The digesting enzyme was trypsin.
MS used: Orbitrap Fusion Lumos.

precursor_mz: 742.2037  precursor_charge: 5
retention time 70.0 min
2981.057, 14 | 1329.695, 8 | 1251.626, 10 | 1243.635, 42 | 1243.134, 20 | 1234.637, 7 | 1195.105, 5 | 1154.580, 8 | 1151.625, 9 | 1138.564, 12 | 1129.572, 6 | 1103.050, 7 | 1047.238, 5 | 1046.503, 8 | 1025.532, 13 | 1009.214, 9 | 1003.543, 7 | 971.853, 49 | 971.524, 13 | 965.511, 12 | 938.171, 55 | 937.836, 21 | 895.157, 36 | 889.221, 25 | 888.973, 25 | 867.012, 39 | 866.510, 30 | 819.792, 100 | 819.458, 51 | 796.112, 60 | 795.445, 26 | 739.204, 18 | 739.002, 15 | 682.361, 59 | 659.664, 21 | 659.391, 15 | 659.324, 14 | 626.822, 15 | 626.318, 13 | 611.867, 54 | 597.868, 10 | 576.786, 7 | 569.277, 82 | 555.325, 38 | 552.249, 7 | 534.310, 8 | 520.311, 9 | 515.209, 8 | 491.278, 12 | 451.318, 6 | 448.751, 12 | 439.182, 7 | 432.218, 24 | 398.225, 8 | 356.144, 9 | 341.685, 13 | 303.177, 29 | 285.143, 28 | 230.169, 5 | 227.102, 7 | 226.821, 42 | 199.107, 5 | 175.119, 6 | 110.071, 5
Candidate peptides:
- [TMTpro]-ADEGK[TMTpro]LPLALDSRPPSEAPEETLLHEQR	high, 99%
PTMs: a TMTpro tag on the N-terminus and a TMTpro tag on K5 | Chemical formula: C149[13C]14H266N40[15N]4O53 | Calculated monoisotopic mass: 3705.9823 Da | Share of listed intensity explained: 67% | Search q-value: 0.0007 | Measured neutral mass: 3705.982 Da
Fragment ions: 175.119 -> y1 +R, 303.177 -> y2 +Q, 432.218 -> y3 +E, 569.277 -> y4 +H, 285.143 -> y4++, 682.361 -> y5 +L, 341.685 -> y5++, 795.445 -> y6 +L, 398.225 -> y6++, 448.751 -> y7++ +T, 1025.532 -> y8 +E, 1154.580 -> y9 +E, 1251.626 -> y10 +P, 626.318 -> y10++, 659.324 -> y17+++, 1243.134 -> y22++, 491.278 -> b2 +[TMTpro]-AD, 555.325 -> b5++ +EGK[TMTpro], 611.867 -> b6++ +L, 866.510 -> b11++, 819.458 -> b18+++, 937.836 -> b21+++ +PEE, 971.524 -> b22+++ +T, 1009.214 -> b23+++ +L, 552.249 -> y4-NH3, 199.107 -> int PE-CO, 227.102 -> int PE, 356.144 -> int PEE, 110.071 -> immonium H, 626.822 -> y10++ M+1, 659.664 -> y17+++ M+1, 819.792 -> b18+++ M+1, 867.012 -> b11++ M+1, 938.171 -> b21+++ M+1, 1243.635 -> y22++ M+1